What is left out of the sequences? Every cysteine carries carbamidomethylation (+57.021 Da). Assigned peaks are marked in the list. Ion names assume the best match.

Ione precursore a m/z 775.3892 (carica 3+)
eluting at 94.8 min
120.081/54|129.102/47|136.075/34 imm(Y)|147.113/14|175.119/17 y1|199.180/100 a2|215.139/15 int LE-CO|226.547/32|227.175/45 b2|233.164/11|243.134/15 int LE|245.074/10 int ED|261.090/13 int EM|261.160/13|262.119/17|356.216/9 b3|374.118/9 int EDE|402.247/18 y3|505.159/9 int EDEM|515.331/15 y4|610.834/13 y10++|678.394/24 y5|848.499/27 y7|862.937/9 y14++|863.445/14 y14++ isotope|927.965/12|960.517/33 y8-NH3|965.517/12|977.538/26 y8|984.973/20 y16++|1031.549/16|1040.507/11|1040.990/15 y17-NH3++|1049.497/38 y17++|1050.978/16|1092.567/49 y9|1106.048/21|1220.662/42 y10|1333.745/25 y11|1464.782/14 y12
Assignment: ILEDEMEMLKN[Deamidated]EGLYINIR (prob. 0.99)
Molecular formula: C101H166N24O34S2
Monoisotopic mass: 2323.1440 Da
Bond coverage: 13 of 18
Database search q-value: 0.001
Protein: 8-amino-7-ketopelargonate synthase (Ferpe_1636, H9UDV1)
Organism: Fervidobacterium pennivorans
Observed mass: 2323.146 Da
Residues whose order the peaks leave open: D4-E5, M6-E7, G13-L14, N17-I18

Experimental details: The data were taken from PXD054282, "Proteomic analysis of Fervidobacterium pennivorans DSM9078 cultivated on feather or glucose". The sample derives from Fervidobacterium pennivorans DSM 9078. The sample: strain: DSM 9078; genome: CP003260. The protein sample was treated with trypsin for digestion. The mass spectrometer used for acquisition was Orbitrap Exploris 480.